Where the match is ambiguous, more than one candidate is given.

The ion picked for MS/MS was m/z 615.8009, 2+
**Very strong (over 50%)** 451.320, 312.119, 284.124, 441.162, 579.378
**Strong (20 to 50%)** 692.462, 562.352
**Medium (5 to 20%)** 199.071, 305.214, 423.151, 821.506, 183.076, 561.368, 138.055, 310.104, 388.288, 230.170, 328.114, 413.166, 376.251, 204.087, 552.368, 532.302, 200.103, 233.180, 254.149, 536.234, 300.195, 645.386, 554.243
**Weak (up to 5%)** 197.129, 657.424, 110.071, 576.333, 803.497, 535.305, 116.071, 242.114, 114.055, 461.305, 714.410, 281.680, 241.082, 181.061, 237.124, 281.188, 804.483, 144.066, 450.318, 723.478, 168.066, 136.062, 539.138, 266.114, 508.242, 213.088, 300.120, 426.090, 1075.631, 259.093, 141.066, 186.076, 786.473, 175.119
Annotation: 451.320 y1 +K(+304.21), 579.378 y2 +Q, 692.462 y3 +L, 821.506 y4 +E, 114.055 b1 +(+42.01)-A, 539.138 b4 +S(+79.97)EE, 561.368 y2-H2O, 562.352 y2-NH3, 803.497 y4-H2O, 804.483 y4-NH3, 183.076 b2-H3PO4, 312.119 b3-H3PO4, 441.162 b4-H3PO4, 554.243 b5-H3PO4, 241.082 int(EE-H2O), 259.093 int(EE), 426.090 int(S(+79.97)EE), 305.214 tag ion
Potential peptides:
- (+42.01)-AS(+79.97)EELQK(+304.21)	0.99
Share of listed intensity explained: 61%
Species: Homo sapiens
Neutral mass: 1229.587 Da
Order taken from the database: S2-E3

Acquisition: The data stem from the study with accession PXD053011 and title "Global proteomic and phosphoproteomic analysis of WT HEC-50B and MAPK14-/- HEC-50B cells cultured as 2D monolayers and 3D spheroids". This sample is of Homo sapiens origin. Recorded for this sample: strain: HEC-50B; material: cells; time: 12 days culture; extract: phosphopeptides (Fe-NTA enrichment); mixed conditions: wild type and MAPK14 knockout, 2D monolayer and 3D spheroid; fraction: 2. The protein sample was treated with trypsin for digestion. Data were collected with HCD fragmentation on Orbitrap Exploris 480.